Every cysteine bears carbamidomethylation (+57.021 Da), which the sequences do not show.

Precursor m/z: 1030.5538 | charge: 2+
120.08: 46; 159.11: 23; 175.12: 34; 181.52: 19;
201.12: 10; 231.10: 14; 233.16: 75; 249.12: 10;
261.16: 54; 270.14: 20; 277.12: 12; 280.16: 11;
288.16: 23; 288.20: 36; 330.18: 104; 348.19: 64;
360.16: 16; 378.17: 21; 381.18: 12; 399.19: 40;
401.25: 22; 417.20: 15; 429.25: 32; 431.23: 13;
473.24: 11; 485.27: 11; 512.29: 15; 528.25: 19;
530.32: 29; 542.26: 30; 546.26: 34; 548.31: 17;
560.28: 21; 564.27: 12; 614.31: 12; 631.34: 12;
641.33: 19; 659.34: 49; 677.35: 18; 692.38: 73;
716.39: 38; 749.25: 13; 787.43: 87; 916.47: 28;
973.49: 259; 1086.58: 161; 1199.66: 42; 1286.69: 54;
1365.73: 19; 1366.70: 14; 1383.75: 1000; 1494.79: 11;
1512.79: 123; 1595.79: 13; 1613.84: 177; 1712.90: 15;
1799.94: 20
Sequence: FLSVTEPSLLGEAGELEIR (99%)
Elemental formula: C92H150N22O31 | Monoisotopic mass: 2059.0837 Da | Precursor error: +4.5 ppm | Backbone bonds with an ion: 14 of 18 | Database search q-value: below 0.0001 | Source protein: Histidine kinase/HSP90-like ATPase domain-containing protein (KIW84_022757, A0A9D4YFN9) | Order not fixed by the main ion series: F1-L2, G14-E17
Fragment assignments: 175.12 is y1, 288.20 is y2, 716.39 is y6, 787.43 is y7, 916.47 is y8, 973.49 is y9, 1086.58 is y10, 1199.66 is y11, 1286.69 is y12, 1383.75 is y13, 692.38 is y13 2+, 1512.79 is y14, 1613.84 is y15, 1712.90 is y16, 1799.94 is y17, 261.16 is b2, 348.19 is b3, 548.31 is b5, 677.35 is b6, 1365.73 is y13-H2O, 1494.79 is y14-H2O, 330.18 is b3-H2O, 429.25 is b4-H2O, 659.34 is b6-H2O, 233.16 is a2, 201.12 is internal-LS, 231.10 is internal-TE, 270.14 is internal-SVT-H2O, 288.16 is internal-SVT, 417.20 is internal-SVTE, 120.08 is immonium F

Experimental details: Sample source (organism): Lathyrus oleraceus. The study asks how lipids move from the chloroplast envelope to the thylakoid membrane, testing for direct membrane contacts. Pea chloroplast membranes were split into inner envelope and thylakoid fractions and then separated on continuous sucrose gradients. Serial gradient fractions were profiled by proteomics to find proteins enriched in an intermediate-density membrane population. The sample: material: chloroplast membrane fraction; extract: sucrose gradient membrane fraction, in-gel tryptic digest. The protease here was trypsin. The instrument in this experiment was Orbitrap Eclipse.